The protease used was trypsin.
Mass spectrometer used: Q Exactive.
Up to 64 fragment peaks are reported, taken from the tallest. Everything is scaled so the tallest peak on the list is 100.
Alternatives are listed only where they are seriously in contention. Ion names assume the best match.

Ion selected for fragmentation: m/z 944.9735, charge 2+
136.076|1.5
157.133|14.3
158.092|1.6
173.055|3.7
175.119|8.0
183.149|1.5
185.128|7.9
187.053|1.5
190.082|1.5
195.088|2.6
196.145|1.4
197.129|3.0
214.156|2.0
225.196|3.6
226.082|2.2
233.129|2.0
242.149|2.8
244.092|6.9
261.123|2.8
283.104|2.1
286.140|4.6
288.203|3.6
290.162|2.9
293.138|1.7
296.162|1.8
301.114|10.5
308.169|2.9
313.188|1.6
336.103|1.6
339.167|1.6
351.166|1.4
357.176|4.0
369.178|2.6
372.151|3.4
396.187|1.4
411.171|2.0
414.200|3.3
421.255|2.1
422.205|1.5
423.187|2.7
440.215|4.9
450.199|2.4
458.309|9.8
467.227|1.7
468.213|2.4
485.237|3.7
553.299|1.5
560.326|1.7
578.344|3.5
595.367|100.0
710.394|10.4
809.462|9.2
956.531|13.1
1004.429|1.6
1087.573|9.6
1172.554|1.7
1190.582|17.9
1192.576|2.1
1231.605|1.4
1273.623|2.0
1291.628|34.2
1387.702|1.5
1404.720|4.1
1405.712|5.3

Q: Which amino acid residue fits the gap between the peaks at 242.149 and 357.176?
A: Gap of 115.027 observed, consistent with residue mass 115.027 for aspartate (D).

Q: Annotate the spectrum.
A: 157.133 = a2 | 158.092 = y1-17 | 173.055 = internal GD | 175.119 = y1 | 185.128 = b2 | 195.088 = internal HG | 214.156 = a3 | 242.149 = b3 | 244.092 = internal DQ | 286.140 = internal IGD | 288.203 = y2 | 301.114 = internal GDQ | 336.103 = internal TCM | 339.167 = b4-18 | 357.176 = b4 | 414.200 = internal IGDQ | 421.255 = internal HGLL | 458.309 = y4 | 467.227 = b5-18 | 468.213 = b5-17 | 485.237 = b5 | 578.344 = y5-17 | 595.367 = y5 | 710.394 = y6 | 809.462 = y7 | 956.531 = y8 | 1087.573 = y9 | 1190.582 = y10 | 1273.623 = y11-18 | 1291.628 = y11 | 1404.720 = y12 | 1405.712 = y12 isotope

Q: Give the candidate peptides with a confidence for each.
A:
* AIGDQLTCMFVDHGLLR	99%